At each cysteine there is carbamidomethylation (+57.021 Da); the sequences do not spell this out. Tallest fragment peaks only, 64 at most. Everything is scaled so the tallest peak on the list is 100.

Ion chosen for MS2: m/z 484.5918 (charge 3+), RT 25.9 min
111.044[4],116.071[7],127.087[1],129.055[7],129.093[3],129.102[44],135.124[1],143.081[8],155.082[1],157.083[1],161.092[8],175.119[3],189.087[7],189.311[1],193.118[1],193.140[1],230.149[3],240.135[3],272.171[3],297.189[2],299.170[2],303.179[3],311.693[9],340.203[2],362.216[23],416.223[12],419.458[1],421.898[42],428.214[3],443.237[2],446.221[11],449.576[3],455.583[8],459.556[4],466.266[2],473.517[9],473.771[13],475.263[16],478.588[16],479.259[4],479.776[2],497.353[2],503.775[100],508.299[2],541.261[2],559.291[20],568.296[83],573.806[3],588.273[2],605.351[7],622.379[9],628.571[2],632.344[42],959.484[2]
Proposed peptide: STKEGPETPPRPR (99%)
Modified residues: none; Formula: C61H102N20O21; Matched intensity: 74%
Peaks accounted for:
y9++: 503.78
y10++: 568.30
y11++: 632.34
y11+++: 421.90
y6++: 362.22
y10-H2O++: 559.29
p-H2O+++: 478.59
y8++: 475.26
b4: 446.22
y5++: 311.69
y5: 622.38
y12+++: 455.58
a2: 161.09
b2: 189.09
y5-NH3: 605.35
y1: 175.12
internal TK: 230.15
y2: 272.17
b4-H2O: 428.21
y5-NH3++: 303.18
b3-H2O: 299.17
y4-NH3: 508.30
internal GP-CO: 127.09
internal GP: 155.08

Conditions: The sample originates from Homo sapiens. The sample was digested using trypsin. The fragmentation method was HCD.